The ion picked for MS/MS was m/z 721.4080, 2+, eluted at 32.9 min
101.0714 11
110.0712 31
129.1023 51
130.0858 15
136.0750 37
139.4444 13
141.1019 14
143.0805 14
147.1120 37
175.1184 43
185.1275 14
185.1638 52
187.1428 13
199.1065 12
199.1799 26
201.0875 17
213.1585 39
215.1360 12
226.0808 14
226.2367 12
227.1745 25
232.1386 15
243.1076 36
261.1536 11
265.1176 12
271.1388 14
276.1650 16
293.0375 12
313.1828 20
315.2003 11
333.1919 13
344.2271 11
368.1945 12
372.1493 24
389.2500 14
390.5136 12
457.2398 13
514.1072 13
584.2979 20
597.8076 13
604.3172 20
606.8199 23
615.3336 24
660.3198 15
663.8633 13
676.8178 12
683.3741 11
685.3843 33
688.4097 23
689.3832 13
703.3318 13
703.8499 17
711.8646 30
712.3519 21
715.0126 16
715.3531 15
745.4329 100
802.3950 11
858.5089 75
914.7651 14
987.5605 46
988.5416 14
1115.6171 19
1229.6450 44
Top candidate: IVNQELGGK(+114.04)ITR
ID confidence: 0.99
Modified residues: a diglycine remnant of ubiquitin on K9
Elemental formula: C61H108N20O20
Monoisotopic mass: 1440.8049 Da
Error: -2.4 ppm
Explained intensity: 41%
Backbone bonds with an ion: 9 of 11
Precursor neutral mass: 1440.801 Da
Residues the ladder does not order: I1-V2, G8-K9
Annotation:
101.0714 11 immonium Q
110.0712 31 ?
129.1023 51 ?
130.0858 15 ?
136.0750 37 ?
139.4444 13 ?
141.1019 14 ?
143.0805 14 ?
147.1120 37 ?
175.1184 43 y1
185.1275 14 ?
185.1638 52 a2
187.1428 13 ?
199.1065 12 ?
199.1799 26 ?
201.0875 17 ?
213.1585 39 b2
215.1360 12 ?
226.0808 14 ?
226.2367 12 ?
227.1745 25 ?
232.1386 15 ?
243.1076 36 ?
261.1536 11 ?
265.1176 12 ?
271.1388 14 ?
276.1650 16 y2
293.0375 12 ?
313.1828 20 ?
315.2003 11 ?
333.1919 13 ?
344.2271 11 ?
368.1945 12 ?
372.1493 24 internal-NQE
389.2500 14 y3
390.5136 12 ?
457.2398 13 ?
514.1072 13 ?
584.2979 20 b5
597.8076 13 ?
604.3172 20 ?
606.8199 23 y10-NH3++
615.3336 24 y10++
660.3198 15 ?
663.8633 13 ?
676.8178 12 ?
683.3741 11 ?
685.3843 33 ?
688.4097 23 y5
689.3832 13 ?
703.3318 13 ?
703.8499 17 ?
711.8646 30 ?
712.3519 21 ?
715.0126 16 ?
715.3531 15 ?
745.4329 100 y6
802.3950 11 ?
858.5089 75 y7
914.7651 14 ?
987.5605 46 y8
988.5416 14 ?
1115.6171 19 y9
1229.6450 44 y10

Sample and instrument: The biological source of the sample is Arabidopsis thaliana. Experimental condition: material: seedling; treatment: dexamethasone (DEX); dose: 10 uM; time: 6 h; medium: Murashige and Skoog medium; extract: ubiquitin remnant (K-ε-GG) peptide immunoprecipitation. The proteins were cleaved with trypsin. Recorded with HCD fragmentation (instrument: Q Exactive Plus).